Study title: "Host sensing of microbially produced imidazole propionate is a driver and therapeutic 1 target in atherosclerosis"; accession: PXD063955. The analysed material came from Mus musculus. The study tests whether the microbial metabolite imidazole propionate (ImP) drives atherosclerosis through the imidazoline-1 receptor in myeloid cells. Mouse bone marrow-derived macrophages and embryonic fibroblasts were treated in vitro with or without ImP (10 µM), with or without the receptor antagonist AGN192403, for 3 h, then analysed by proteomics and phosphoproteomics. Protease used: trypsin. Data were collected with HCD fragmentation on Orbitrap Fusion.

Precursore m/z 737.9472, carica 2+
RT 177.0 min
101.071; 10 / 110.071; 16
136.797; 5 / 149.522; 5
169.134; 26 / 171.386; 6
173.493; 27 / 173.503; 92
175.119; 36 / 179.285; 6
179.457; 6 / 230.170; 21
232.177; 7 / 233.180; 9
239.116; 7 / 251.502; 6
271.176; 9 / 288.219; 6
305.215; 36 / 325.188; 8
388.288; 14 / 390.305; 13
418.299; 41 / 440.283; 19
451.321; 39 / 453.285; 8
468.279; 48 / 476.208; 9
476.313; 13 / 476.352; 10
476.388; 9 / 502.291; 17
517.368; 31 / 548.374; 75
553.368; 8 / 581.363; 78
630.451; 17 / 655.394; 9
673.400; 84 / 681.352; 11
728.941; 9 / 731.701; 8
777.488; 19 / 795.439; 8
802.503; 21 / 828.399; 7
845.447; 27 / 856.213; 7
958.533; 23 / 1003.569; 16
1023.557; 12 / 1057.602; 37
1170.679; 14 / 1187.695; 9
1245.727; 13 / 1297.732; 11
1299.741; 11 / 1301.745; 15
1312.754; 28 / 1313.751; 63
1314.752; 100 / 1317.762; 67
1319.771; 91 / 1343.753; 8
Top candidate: (+304.21)-LVLGDNSLAIR [very strong]
Modified residues: a TMTpro tag on the N-terminus
Formula: C59[13C]7H116N16[15N]2O19
Calculated mass: 1473.8840 Da
Backbone bonds with an ion: 7 of 10
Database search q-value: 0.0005
Protein match: Aspartate aminotransferase, cytoplasmic (Got1, P05201)
Neutral mass: 1473.880 Da
Identified fragments: 175.12 (y1 +R); 673.40 (y6); 845.45 (y8 +GD); 958.53 (y9 +L); 1057.60 (y10 +V); 418.30 (b1 +(+304.21)-L); 517.37 (b2 +V); 630.45 (b3 +L); 802.50 (b5 +GD); 1003.57 (b7 +NS); 1187.70 (b9 +LA); 271.18 (y2-17); 655.39 (y6-18); 1170.68 (b9-17); 390.31 (a1); 728.94 (parent-18(2+)); 305.22 (cleaved tag)